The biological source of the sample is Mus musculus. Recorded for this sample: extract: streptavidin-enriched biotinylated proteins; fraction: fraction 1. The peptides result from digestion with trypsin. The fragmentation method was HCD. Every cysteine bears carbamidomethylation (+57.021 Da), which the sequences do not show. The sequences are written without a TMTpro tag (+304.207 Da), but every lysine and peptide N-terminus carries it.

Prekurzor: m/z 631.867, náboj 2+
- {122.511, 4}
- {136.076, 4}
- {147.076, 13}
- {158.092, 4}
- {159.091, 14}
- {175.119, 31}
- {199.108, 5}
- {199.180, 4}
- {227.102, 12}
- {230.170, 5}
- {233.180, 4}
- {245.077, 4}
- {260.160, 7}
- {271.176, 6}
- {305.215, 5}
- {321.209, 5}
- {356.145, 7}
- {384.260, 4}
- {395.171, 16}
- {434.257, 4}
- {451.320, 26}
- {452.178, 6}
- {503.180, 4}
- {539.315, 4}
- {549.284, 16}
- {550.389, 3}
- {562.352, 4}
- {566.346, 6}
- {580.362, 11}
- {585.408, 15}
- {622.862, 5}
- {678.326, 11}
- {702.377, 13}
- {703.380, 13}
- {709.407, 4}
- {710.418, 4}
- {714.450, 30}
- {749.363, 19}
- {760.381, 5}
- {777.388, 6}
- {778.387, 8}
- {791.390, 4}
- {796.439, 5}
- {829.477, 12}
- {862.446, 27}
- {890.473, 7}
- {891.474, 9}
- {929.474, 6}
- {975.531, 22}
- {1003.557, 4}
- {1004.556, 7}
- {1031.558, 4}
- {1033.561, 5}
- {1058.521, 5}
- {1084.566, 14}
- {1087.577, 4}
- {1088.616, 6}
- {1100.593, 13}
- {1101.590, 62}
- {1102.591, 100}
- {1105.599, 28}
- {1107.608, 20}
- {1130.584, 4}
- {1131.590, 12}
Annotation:
y1 +R	175.119
y5	585.408
y6 +E	714.450
y7 +D	829.477
b1 +E	434.257
b2 +D	549.284
b3 +E	678.326
b4 +A	749.363
b5 +L	862.446
b6 +L	975.531
b7 +I	1088.616
y1-17	158.092
y2-17	271.176
y3-17	384.260
p-18^2	622.862
intact tag	305.215
Possible peptides:
- EDEALLIR	0.99
Modifications: only the fixed ones
Intensity explained: 29%
Bonds covered: 7 of 7
From protein: Unconventional myosin-Vb (Myo5b, P21271)
Protein positions: 1445-1452
Measured neutral mass: 1261.719 Da